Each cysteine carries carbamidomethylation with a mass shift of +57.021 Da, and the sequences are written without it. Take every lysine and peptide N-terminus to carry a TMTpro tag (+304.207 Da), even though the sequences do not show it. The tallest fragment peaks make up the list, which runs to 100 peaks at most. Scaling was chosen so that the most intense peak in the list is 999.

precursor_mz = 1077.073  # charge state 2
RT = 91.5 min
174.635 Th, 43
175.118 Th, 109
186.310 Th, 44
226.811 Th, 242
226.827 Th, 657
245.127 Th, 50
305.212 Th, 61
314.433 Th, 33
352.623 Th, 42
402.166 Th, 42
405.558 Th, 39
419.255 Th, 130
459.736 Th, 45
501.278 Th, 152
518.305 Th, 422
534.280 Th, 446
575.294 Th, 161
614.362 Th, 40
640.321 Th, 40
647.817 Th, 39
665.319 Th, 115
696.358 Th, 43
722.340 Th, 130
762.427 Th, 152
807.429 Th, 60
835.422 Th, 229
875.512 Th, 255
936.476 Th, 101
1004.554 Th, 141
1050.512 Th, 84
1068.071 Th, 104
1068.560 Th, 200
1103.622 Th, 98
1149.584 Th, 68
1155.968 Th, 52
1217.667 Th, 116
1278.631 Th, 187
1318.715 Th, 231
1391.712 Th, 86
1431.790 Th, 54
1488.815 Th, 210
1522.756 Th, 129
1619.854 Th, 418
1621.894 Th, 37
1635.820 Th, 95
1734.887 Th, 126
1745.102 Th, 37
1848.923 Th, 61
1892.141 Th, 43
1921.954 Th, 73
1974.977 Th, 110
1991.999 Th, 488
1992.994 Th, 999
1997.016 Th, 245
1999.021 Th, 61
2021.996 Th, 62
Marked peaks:
- 175.118: y1
- 518.305: y4
- 762.427: y6
- 875.512: y7
- 1004.554: y8
- 1103.622: y9
- 1217.667: y10
- 1318.715: y11
- 1431.790: y12
- 1488.815: y13
- 1619.854: y14
- 1734.887: y15
- 419.255: b1
- 534.280: b2
- 665.319: b3
- 722.340: b4
- 835.422: b5
- 936.476: b6
- 1050.512: b7
- 1149.584: b8
- 1278.631: b9
- 1391.712: b10
- 1522.756: b11
- 1635.820: b12
- 501.278: y4-NH3
- 614.362: y5-NH3
- 807.429: a5
- 1068.071: precursor-H2O^2
- 1068.560: precursor-NH3^2
- 245.127: internal PF
- 305.212: cleaved tag
Candidate sequences:
1. NDMGLTNVEIMIPFVR [0.99]
Chemical formula: C89[13C]7H158N22[15N]2O27S2; Monoisotopic mass: 2152.1345 Da; Matched intensity: 56%; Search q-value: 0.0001; Residues whose order the peaks leave open: P13-V15

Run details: Digestion enzyme: trypsin. The instrument was Orbitrap Fusion Lumos.